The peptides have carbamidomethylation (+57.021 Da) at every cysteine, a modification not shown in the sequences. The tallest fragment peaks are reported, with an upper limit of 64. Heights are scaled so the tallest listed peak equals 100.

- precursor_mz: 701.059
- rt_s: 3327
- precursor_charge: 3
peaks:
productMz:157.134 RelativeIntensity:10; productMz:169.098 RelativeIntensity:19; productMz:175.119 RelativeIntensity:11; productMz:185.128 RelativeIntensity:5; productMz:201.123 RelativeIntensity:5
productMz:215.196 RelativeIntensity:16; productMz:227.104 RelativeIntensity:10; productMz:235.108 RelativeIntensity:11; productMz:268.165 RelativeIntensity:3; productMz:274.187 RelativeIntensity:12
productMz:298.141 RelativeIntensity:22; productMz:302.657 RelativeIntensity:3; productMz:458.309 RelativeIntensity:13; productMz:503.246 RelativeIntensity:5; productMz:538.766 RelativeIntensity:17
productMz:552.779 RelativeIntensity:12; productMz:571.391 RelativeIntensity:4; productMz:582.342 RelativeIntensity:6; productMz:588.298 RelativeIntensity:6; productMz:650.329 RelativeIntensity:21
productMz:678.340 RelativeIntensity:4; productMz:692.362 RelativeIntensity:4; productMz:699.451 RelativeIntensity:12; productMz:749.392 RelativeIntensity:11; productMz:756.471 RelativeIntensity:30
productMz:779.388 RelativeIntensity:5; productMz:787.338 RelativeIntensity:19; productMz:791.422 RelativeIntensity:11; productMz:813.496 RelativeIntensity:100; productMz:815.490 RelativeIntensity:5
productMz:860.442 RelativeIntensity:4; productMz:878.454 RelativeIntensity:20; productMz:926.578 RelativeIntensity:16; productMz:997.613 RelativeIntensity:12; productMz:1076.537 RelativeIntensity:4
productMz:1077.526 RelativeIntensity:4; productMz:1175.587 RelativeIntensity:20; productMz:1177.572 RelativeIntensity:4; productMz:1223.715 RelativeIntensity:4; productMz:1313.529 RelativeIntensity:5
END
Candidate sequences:
#1 VPCAIHLSPEAIGGGAIGLIR [0.99]
Modified residues: only the fixed ones
Elemental formula: C93H157N27O26S
Calculated monoisotopic mass: 2100.1514 Da
Order not shown by the fragments: V1-C3, A4-H6, P9-E10, G15-A16, G18-I20
What each peak is: internal AI-CO at 157.134, y1 at 175.119, internal AI at 185.128, internal LS at 201.123, internal PE at 227.104, internal PEA at 298.141, y4 at 458.309, b10²⁺ at 552.779, y5 at 571.391, y18³⁺ at 582.342, b11²⁺ at 588.298, b6 at 678.340, y7 at 699.451, y8 at 756.471, b7 at 791.422, y9 at 813.496, b8-H2O at 860.442, b8 at 878.454, y10 at 926.578, y11 at 997.613, b11 at 1175.587, y13 at 1223.715

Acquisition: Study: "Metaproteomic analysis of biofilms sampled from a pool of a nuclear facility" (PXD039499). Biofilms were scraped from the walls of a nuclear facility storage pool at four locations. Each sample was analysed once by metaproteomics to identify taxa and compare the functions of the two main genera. Sample details: organism: biofilm bacterial community (Sphingomonas, Caulobacter, Acidovorax); material: biofilm scraped from pool wall; setting: storage pool for radioactive materials in a nuclear facility. The peptides result from digestion with trypsin. The mass spectrometer was Q Exactive HF.